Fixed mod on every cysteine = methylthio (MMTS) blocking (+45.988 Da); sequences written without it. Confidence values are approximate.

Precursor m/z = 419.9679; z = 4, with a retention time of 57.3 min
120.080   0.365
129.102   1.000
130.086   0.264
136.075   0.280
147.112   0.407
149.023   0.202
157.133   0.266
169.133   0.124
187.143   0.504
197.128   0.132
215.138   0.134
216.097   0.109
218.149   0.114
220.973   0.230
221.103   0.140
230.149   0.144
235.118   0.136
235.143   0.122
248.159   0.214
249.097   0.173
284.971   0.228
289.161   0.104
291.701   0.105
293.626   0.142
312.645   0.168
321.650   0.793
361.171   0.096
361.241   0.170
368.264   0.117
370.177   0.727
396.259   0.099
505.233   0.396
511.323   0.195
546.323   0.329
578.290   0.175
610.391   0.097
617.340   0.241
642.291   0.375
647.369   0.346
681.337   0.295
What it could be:
1. [-17.0265]-QHNNHADKQFLLTK: 90%
Modified residues: cyclisation to pyroglutamate on the N-terminus
Formula: C74H113N23O22
Monoisotopic mass: 1675.8431 Da
Error: -0.3 ppm
Intensity explained: 28%
Bonds covered: 4 of 13
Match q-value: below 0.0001
Protein: Signal peptidase complex catalytic subunit SEC11 (SEC11, P15367)
Taxon: Saccharomyces cerevisiae
Measured neutral mass: 1675.842 Da
Order taken from the database: Q1-H2, N3-L11
Fragment annotation: 120.080 Imm-F; 129.102 y1-18; 130.086 y1-17; 147.112 y1; 221.103 a2; 230.149 y2-18; 248.159 y2; 249.097 b2; 361.241 y3

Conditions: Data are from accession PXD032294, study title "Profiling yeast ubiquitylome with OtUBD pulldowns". organism=Saccharomyces cerevisiae. Conditions of this sample: material: whole cell lysate, affinity pulldown eluate; medium: YPD; time: mid-exponential phase. enzyme=trypsin. Instrument | Q Exactive.